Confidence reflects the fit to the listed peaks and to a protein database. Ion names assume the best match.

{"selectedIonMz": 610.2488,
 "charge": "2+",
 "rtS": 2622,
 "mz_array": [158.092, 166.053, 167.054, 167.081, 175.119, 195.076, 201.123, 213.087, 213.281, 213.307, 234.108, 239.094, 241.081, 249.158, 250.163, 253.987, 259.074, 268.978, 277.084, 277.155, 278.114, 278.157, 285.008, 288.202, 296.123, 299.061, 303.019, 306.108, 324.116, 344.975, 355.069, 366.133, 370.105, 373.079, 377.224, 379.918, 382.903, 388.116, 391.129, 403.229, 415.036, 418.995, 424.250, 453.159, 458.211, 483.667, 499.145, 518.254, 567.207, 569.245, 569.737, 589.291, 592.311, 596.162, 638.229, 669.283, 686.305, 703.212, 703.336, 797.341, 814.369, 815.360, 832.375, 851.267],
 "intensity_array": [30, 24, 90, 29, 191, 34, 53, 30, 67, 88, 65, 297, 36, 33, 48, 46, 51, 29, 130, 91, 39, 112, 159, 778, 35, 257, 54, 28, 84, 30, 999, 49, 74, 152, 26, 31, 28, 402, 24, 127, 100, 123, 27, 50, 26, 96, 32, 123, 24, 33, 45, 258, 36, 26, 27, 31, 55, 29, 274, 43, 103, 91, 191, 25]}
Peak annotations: 175.119 (y1) | 288.202 (y2) | 403.229 (y3) | 518.254 (y4) | 589.291 (y5) | 703.336 (y6) | 832.375 (y7) | 241.081 (b2) | 388.116 (b3) | 158.092 (y1-NH3) | 686.305 (y6-NH3) | 814.369 (y7-H2O) | 324.116 (b3-CH4SO) | 370.105 (b3-H2O) | 453.159 (b4-CH4SO) | 499.145 (b4-H2O) | 567.207 (b5-CH4SO) | 213.087 (a2) | 259.074 (internal EM(+15.99)-H2O) | 277.084 (internal EM(+15.99)) | 391.129 (internal M(+15.99)EN)
Hits:
1. (-17.03)-QEM(+15.99)ENADDIR, 0.99
Elemental formula: C47H74N14O22S; Precursor mass error: +0.6 ppm; Explained intensity: 45%; Bond coverage: 8 of 9; Protein match: Golgi apparatus protein 1 (CHLRE_12g512000v5, A0A2K3D2H8); Order not shown by the fragments: Q1-E2

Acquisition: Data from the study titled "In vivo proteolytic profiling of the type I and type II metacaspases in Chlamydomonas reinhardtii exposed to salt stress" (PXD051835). In terms of species, the sample is from Chlamydomonas reinhardtii. enzyme=trypsin. Tandem mass spectra were obtained on Q Exactive HF by means of HCD fragmentation.